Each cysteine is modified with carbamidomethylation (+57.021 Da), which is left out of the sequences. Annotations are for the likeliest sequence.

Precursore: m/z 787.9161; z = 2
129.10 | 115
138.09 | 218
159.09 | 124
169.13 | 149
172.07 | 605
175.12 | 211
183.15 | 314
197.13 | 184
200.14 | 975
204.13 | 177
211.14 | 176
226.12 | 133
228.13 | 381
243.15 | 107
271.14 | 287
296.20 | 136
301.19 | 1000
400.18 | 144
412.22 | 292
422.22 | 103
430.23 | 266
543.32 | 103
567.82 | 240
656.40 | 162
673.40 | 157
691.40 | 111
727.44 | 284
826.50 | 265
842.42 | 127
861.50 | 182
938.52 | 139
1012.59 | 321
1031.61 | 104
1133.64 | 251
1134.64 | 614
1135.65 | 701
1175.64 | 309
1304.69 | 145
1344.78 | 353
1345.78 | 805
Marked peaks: y1-H2O = 129.10, imm(W) = 159.09, b2 = 172.07, y2 = 204.13, a3 = 243.15, b3 = 271.14, y3 = 301.19, b4 = 400.18, y4-H2O = 412.22, y4 = 430.23, y5 = 543.32, y6 = 656.40, y7 = 727.44, y8 = 826.50, y9 = 1012.59, y10 = 1175.64, y11 = 1304.69
Assignment: GNVEYWVALIQ[Deamidated]PGK
How sure: confident
PTMs: deamidation on Q11; Theoretical neutral mass: 1573.8140 Da; Precursor mass error: +2.3 ppm; Backbone bonds with an ion: 11 of 13; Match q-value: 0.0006

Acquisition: Sample conditions: method: data-dependent acquisition. Protease: trypsin. The peptide ions were fragmented by HCD.